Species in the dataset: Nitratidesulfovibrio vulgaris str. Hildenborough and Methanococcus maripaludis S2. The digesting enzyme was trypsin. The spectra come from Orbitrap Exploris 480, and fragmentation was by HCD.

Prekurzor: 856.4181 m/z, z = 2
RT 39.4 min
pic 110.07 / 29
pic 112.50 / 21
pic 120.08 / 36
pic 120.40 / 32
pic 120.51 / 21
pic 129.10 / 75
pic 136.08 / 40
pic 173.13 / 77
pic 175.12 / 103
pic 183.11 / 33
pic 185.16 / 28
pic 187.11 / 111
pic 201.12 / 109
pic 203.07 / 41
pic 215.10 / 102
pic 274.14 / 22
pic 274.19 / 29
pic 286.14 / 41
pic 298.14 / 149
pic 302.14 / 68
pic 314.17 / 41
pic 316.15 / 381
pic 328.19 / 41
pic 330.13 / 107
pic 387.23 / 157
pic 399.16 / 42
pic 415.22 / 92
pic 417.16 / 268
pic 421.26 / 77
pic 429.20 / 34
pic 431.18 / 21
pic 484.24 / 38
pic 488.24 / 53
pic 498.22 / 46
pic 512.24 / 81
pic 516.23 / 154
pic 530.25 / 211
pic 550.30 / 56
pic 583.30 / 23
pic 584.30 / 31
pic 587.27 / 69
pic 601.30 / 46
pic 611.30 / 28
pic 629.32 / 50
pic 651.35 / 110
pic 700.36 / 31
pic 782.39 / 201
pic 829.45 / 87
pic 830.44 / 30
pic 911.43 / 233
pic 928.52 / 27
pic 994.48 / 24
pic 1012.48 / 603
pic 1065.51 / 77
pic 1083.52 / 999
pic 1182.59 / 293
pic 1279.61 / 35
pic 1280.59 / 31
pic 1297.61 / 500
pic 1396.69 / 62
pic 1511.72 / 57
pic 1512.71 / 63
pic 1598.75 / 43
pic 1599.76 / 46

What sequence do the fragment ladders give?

The precursor appears at m/z 856.4181 with charge 2+; its neutral mass is 1710.822 Da.

y ladder as read from the C-terminus, with water plus a proton (19.018) as the base:
y1 175.12: +156.10 = R
y2 274.19: +99.07 = V
y3 421.26: +147.07 = F
y4 550.30: +129.04 = E
y5 651.35: +101.05 = T
y6 782.39: +131.04 = M
y7 911.43: +129.04 = E
y8 1012.48: +101.05 = T
y9 1083.52: +71.04 = A
y10 1182.59: +99.07 = V
y11 1297.61: +115.02 = D
y12 1396.69: +99.08 = V
y13 1511.72: +115.03 = D
y14 1598.75: +87.03 = S
From: last y ion; to: whole peptide (MH+); difference: 113.08 = L/I

Beginning at a proton (1.007), read the b ions from the N-terminus:
b2 201.12: +200.11 = a gap, perhaps L/I + S, or T + V
b3 316.15: +115.03 = D
b4 415.22: +99.07 = V
b5 530.25: +115.03 = D
b6 629.32: +99.07 = V
b7 700.36: +71.04 = A

Peptide match ISDVDVATEMTEFVR; calc. mass 1710.813 Da. The mass differences alone cannot distinguish L from I.

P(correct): 99%
Annotation: 175.12 -> y1, 274.19 -> y2, 421.26 -> y3, 550.30 -> y4, 651.35 -> y5, 782.39 -> y6, 911.43 -> y7, 1012.48 -> y8, 1083.52 -> y9, 1182.59 -> y10, 1297.61 -> y11, 1396.69 -> y12, 1511.72 -> y13, 1598.75 -> y14, 201.12 -> b2, 316.15 -> b3, 415.22 -> b4, 530.25 -> b5, 629.32 -> b6, 700.36 -> b7, 1065.51 -> y9-18, 1279.61 -> y11-18, 1280.59 -> y11-17, 183.11 -> b2-18, 298.14 -> b3-18, 512.24 -> b5-18, 611.30 -> b6-18, 173.13 -> a2, 387.23 -> a4, 187.11 -> DV-28 internal, 203.07 -> SD internal, 215.10 -> DV internal, 286.14 -> DVA internal, 302.14 -> SDV internal, 314.17 -> VDV internal, 330.13 -> DVD internal, 417.16 -> SDVD internal, 429.20 -> DVDV internal, 120.08 -> imm F, 1512.71 -> y13 isotope, 1599.76 -> y14 isotope